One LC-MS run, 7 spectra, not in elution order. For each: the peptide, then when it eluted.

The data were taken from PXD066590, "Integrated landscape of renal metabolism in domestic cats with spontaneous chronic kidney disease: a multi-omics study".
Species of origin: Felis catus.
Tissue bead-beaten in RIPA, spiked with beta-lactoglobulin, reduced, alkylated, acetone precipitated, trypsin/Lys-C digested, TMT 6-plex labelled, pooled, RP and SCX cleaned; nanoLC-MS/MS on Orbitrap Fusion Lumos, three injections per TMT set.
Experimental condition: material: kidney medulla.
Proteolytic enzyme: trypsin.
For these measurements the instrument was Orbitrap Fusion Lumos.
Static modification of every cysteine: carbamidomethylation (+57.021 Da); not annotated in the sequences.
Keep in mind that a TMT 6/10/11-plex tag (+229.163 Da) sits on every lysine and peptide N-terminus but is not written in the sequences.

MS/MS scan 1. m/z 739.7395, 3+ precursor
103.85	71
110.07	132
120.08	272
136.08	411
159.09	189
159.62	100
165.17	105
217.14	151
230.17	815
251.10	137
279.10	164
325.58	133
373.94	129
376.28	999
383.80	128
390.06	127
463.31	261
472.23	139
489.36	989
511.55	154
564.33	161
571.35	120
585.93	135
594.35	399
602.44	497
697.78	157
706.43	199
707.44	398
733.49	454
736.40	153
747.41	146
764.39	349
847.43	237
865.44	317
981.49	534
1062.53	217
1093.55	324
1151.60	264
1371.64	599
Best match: FNSWTLDYDIMLIK
ID confidence: 0.99
Other possibilities: none
Marked peaks: y1 at 376.28, y2 at 489.36, whole tag at 230.17, b9 at 1371.64, y3 at 602.44, y4 at 733.49, Y immonium at 136.08, b4 at 764.39, b7 at 1093.55, b5 at 865.44, F immonium at 120.08, b5-H2O at 847.43, W immonium at 159.09, internal-DY at 279.10, a4 at 736.40, internal-DY-CO at 251.10
tR = 158.1 min

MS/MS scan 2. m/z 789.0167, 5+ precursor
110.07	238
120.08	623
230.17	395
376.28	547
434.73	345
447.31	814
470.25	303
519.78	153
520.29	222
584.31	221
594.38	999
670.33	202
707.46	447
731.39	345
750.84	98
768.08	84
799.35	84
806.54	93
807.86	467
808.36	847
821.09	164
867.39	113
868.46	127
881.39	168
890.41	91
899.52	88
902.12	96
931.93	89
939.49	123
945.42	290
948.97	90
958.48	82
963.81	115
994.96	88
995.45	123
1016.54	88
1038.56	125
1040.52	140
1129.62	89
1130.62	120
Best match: QLMEHAVEGDCDFQVLKQDGQFTVLFAK
ID confidence: 0.99
Other possibilities: none
Marked peaks: y3 at 594.38, b12 2+ isotope at 808.36, y2 at 447.31, F immonium at 120.08, y1 at 376.28, b12 2+ at 807.86, y4 at 707.46, whole tag at 230.17, b5 2+ at 434.73, b4 at 731.39, b6 2+ at 470.25, b14 2+ at 945.42, H immonium at 110.07, b8 2+ at 584.31, b10 2+ at 670.33, b13 2+ at 881.39, b7 2+ at 519.78, b5 at 868.46, b7 at 1038.56, b6 at 939.49, b15 2+ isotope at 995.45, y5 at 806.54, b15 2+ at 994.96
tR = 144.7 min

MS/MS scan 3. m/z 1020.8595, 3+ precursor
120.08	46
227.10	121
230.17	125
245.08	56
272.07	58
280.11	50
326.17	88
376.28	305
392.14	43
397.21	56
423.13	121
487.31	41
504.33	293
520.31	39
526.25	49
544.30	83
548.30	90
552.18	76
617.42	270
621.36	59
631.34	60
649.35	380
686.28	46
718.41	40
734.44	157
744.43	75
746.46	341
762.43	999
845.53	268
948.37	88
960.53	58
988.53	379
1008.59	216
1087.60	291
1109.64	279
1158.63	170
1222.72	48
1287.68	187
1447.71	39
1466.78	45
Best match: GNFTLPEVAECFDEITYVELQK
ID confidence: 0.99
Other possibilities: none
Marked peaks: b5 at 762.43, b4 at 649.35, b7 at 988.53, y4 at 746.46, y1 at 376.28, y2 at 504.33, b8 at 1087.60, y7 at 1109.64, y3 at 617.42, y5 at 845.53, y6 at 1008.59, b10 at 1287.68, b9 at 1158.63, a5 at 734.44, whole tag at 230.17, internal-PE at 227.10, internal-CFD at 423.13, b3 at 548.30, internal-PEV at 326.17, internal-ECFD at 552.18, b5-H2O at 744.43, b4-H2O at 631.34, a4 at 621.36, a7 at 960.53, internal-PEVA at 397.21, internal-DE at 245.08, internal-PEVAE at 526.25, y8 at 1222.72, internal-PEVAEC at 686.28, F immonium at 120.08, y10 at 1466.78, internal-FDE at 392.14, y2-NH3 at 487.31, a3 at 520.31, b11 at 1447.71
tR = 160.8 min

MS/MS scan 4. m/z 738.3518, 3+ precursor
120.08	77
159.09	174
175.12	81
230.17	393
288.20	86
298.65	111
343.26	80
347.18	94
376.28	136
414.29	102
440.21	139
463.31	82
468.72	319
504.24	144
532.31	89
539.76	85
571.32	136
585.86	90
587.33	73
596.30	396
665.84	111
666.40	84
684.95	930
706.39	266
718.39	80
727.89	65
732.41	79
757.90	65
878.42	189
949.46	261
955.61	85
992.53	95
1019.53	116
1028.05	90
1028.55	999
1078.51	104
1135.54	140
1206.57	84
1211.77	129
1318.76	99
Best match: HGGDPADGAAWACFPLGER
ID confidence: 0.99
Other possibilities: none
Marked peaks: b4 at 596.30, whole tag at 230.17, b8 2+ at 468.72, y8 at 949.46, y7 at 878.42, W immonium at 159.09, b9 2+ at 504.24, y9 at 1135.54, b7 2+ at 440.21, y5 at 571.32, b4 2+ at 298.65, b10 at 1078.51, b5 2+ at 347.18, b10 2+ at 539.76, y10 at 1206.57, y1 at 175.12, y6 at 718.39, F immonium at 120.08
tR = 105.3 min

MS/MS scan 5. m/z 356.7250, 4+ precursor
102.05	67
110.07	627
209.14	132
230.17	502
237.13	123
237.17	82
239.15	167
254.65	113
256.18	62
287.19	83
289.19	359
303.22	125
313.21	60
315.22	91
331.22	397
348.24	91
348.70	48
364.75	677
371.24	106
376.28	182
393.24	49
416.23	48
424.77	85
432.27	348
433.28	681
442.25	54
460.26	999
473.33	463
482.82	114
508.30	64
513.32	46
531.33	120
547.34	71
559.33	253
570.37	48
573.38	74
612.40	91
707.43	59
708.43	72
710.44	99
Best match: TEVHVRPK
ID confidence: 0.99
Other possibilities: none
Marked peaks: b2 at 460.26, y5 2+ at 433.28, y4 2+ at 364.75, H immonium at 110.07, whole tag at 230.17, y2 at 473.33, b1 at 331.22, y5 3+ at 289.19, a2 at 432.27, b3 at 559.33, y1 at 376.28, internal-VH-CO at 209.14, a1 at 303.22, internal-VH at 237.13, a3 at 531.33, y6 2+ at 482.82, y3-NH3 at 612.40, y3 2+ at 315.22, y5-NH3 2+ at 424.77, y2 2+ at 237.17, y7 2+ at 547.34, E immonium at 102.05, internal-VR at 256.18, b2-H2O at 442.25, internal-HVR at 393.24, b4 2+ at 348.70
tR = 19.5 min

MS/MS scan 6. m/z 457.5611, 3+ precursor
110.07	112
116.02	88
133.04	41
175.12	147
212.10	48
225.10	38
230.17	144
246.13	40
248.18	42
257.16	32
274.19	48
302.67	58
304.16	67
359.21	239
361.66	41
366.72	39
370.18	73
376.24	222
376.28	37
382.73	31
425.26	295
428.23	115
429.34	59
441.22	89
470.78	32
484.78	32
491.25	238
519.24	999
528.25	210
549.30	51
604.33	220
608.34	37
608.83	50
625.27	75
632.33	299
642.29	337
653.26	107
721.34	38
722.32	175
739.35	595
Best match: ECIPNSHER
ID confidence: 0.99
Other possibilities: none
Marked peaks: b2 at 519.24, y6 at 739.35, y5 at 642.29, b3 at 632.33, b1 at 359.21, a2 at 491.25, a3 at 604.33, y4 at 528.25, y6-NH3 at 722.32, y1 at 175.12, whole tag at 230.17, H immonium at 110.07, y3 at 441.22, y5-NH3 at 625.27, y6 2+ at 370.18, y2 at 304.16, internal-PN at 212.10, y6-NH3 2+ at 361.66, C(cam) immonium at 133.04, internal-SH at 225.10, y6-H2O at 721.34
tR = 17.5 min

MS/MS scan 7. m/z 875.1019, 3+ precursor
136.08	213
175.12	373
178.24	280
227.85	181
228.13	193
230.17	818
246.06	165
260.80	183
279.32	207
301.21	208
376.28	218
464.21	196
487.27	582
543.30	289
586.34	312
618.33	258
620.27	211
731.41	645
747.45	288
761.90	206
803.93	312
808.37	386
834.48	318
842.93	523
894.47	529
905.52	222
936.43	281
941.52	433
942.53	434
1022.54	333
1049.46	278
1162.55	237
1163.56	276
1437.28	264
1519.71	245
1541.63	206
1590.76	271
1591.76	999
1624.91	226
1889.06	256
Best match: ATSEIYQNQCYMASGSNLK
ID confidence: 0.99
Other possibilities: none
Marked peaks: whole tag at 230.17, b5 at 731.41, b6 at 894.47, b7 at 1022.54, y6 at 834.48, y5 at 747.45, b4 at 618.33, y7 at 905.52, y1 at 376.28, Y immonium at 136.08, b1 at 301.21
tR = 89.0 min